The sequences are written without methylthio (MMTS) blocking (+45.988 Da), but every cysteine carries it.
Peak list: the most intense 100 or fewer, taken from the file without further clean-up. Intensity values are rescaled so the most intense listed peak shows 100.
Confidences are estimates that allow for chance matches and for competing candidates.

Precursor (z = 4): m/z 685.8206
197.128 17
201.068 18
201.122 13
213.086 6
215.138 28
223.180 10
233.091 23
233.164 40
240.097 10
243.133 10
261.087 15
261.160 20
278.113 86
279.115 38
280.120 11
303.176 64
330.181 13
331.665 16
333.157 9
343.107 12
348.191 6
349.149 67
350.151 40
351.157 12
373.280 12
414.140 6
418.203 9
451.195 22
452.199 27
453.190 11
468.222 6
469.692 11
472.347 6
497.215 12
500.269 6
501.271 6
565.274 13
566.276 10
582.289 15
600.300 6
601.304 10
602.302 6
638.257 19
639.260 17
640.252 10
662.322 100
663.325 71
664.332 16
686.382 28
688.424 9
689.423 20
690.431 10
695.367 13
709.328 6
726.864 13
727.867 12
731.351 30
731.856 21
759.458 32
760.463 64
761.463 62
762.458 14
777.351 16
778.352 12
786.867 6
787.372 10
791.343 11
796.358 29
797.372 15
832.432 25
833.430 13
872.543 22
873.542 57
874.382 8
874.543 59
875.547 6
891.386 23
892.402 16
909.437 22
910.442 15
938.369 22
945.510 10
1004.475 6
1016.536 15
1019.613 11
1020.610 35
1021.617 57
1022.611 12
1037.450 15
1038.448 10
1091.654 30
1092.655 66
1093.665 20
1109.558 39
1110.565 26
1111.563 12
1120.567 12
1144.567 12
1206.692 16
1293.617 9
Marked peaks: y5 = 582.289 | y6 +L = 695.367 | y6++ = 348.191 | y7 +H = 832.432 | y8 +L = 945.510 | y9 +A = 1016.536 | y12 +CGA = 1293.617 | y14++ +PA = 731.351 | b6 = 791.343 | b7 +M[Oxidation] = 938.369 | b7++ = 469.692 | b8 +V = 1037.450 | y9-NH3++ = 500.269 | y15-H2O++ = 786.867 | y15-NH3++ = 787.372 | b7-CH4SO = 874.382 | y14++ M+1 = 731.856 | y7 M+1 = 833.430 | b8 M+1 = 1038.448
Likeliest peptide: YTHQFNM[Oxidation]VIEPACGAALHLGYNTK [very likely, 90%]
PTMs: oxidation on M7 | Calculated mass: 2739.2607 Da | Precursor mass error: -2.7 ppm | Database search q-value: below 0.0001 | Protein match: Catabolic L-serine/threonine dehydratase (CHA1, P25379) | Protein positions: 272-295 | Precursor neutral mass: 2739.253 Da | Stretches of unproven order: Y1-N6, I9-E10, P11-A12, C13-A15, G20-K24

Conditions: Species: Saccharomyces cerevisiae. Sample conditions: material: whole cell lysate, affinity pulldown eluate; medium: YPD; time: mid-exponential phase. Protease used: trypsin. For these measurements the instrument was Q Exactive.